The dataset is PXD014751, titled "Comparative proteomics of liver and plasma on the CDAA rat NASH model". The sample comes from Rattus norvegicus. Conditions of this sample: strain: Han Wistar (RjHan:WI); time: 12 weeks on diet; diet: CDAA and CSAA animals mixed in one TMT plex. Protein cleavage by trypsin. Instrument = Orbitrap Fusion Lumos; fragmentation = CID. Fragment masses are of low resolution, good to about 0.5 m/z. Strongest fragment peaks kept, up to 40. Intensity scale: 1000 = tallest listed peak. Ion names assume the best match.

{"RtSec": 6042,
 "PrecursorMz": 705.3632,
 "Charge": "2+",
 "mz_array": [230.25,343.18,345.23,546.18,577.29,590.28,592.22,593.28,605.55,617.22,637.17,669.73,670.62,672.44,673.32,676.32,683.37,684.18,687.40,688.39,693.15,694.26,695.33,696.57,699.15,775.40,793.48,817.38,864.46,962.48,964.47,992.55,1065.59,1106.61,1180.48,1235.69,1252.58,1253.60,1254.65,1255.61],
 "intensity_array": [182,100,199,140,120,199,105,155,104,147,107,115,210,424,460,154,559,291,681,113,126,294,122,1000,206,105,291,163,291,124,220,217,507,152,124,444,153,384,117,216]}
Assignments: 345.23 = b1; 546.18 = y4; 593.28 = b3; 617.22 = y5; 676.32 = b4-H2O; 694.26 = b4; 695.33 = b4 13C; 696.57 = prec-H2O++; 775.40 = b5-H2O; 793.48 = b5; 817.38 = y7; 864.46 = b6; 964.47 = y8; 992.55 = b7; 1065.59 = y9; 1106.61 = b8; 1235.69 = b9
Possible peptides:
1. (tmt)-N(deam)TFTVAQNER: 0.99
Mods: a TMT 6/10/11-plex tag on the N-terminus and deamidation on N1; Formula: C57[13C]4H97N16[15N]O21; Precursor mass error: -2.2 ppm; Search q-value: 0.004; Protein match: Sulfotransferase 1A1 (Sult1a1, P17988); Neutral mass: 1408.712 Da